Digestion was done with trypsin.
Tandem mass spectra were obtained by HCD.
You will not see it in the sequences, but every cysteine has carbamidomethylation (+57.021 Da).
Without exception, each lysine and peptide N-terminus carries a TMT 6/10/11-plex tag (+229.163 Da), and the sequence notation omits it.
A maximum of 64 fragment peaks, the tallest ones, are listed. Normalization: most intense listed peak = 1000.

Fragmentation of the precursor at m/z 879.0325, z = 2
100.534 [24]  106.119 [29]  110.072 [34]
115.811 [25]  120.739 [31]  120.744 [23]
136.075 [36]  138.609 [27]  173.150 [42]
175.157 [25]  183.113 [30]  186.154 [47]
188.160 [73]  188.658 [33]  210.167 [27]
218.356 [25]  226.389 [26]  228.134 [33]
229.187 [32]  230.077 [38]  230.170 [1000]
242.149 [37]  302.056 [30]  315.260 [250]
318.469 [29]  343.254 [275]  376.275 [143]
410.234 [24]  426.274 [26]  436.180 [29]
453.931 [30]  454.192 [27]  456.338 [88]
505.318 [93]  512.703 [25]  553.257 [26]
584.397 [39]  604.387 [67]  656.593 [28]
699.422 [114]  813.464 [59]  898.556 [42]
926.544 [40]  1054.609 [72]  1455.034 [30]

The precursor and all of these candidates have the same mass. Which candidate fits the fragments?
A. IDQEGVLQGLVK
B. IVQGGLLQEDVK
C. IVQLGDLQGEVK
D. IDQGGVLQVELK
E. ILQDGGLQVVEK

Option E. Matched b and y ion counts: 2 for A, 2 for B, 3 for C, 2 for D and 10 for E.

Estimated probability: 99%
Interpreted peaks: 230.170 is tag ion; 343.254 is b1; 315.260 is a1; 376.275 is y1; 699.422 is b4; 505.318 is y2; 456.338 is b2; 1054.609 is b8; 604.387 is y3; 813.464 is b6; 898.556 is a7; 926.544 is b7; 584.397 is b3; 230.077 is internal-DGG; 228.134 is internal-GGL